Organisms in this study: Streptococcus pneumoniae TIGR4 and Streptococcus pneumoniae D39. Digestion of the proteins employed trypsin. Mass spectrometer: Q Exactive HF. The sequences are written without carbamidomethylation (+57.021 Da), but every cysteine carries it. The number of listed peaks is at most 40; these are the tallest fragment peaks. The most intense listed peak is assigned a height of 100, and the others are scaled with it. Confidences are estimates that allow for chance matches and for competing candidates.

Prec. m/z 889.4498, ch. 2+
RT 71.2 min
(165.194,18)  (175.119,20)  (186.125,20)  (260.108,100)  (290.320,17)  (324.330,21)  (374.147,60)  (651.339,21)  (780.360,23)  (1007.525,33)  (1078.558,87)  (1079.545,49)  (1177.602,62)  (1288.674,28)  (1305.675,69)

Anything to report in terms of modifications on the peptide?
No, none.

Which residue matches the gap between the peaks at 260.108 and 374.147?
The peaks are 114.039 apart, matching asparagine (N) with residue mass 114.043.

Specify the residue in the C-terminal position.
R, arginine.

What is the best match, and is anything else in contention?
MQNVQVANLEEIAYR
Probability correct: 99%

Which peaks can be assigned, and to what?
260.108 (b2), 1078.558 (y9), 1305.675 (y11), 1177.602 (y10), 374.147 (b3), 1007.525 (y8), 1288.674 (y11-NH3), 651.339 (y5), 175.119 (y1)

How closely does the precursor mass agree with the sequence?
m/z (calc) = 889.4487; error = +1.2 ppm.

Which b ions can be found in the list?
b2 and b3.